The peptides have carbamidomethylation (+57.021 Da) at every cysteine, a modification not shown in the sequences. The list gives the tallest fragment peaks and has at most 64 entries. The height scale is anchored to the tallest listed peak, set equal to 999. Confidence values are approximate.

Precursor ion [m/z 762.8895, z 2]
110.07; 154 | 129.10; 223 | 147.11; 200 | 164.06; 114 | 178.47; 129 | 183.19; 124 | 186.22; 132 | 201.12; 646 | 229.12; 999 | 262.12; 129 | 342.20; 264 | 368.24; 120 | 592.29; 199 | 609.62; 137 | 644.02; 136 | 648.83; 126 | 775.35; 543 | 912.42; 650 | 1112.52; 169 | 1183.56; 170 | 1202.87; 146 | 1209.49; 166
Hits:
- DLLASLHGQGEQEK: 90%
Modified residues: none
Chemical formula: C64H105N19O24
Precursor error: +4.2 ppm
Intensity explained: 77%
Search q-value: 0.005
Neutral mass: 1523.764 Da
Order not fixed by the main ion series: D1-L2, S5-L6, G8-E13
Annotated peaks: 229.12: b2, 912.42: y8, 201.12: a2, 775.35: y7, 342.20: b3, 129.10: y1-H2O, 147.11: y1, 592.29: y11^2, 1183.56: y11, 1112.52: y10, 110.07: immonium H, 648.83: y12^2

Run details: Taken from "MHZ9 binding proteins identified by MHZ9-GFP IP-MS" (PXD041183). Sample species: Oryza sativa. Experimental condition: material: etiolated seedlings; treatment: ethylene; dose: 10 μL/L; time: 8 h ethylene, 2-day-old seedlings; extract: GFP-Trap immunoprecipitation. Protease: trypsin. The measurements were made on Q Exactive.